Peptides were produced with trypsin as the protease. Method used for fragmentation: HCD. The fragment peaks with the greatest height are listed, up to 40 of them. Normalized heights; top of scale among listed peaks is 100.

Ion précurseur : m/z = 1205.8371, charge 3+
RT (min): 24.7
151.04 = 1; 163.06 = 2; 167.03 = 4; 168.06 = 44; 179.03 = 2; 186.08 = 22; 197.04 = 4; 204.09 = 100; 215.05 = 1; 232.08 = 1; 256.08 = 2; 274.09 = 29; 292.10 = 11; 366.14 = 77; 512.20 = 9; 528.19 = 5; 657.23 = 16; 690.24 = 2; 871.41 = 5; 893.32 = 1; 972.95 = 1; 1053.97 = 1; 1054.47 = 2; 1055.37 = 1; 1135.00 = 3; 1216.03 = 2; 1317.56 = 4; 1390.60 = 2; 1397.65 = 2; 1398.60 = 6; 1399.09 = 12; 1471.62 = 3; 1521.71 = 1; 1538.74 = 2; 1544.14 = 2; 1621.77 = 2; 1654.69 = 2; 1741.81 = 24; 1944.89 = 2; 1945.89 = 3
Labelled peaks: no assignments
Putative peptide: no peptide assigned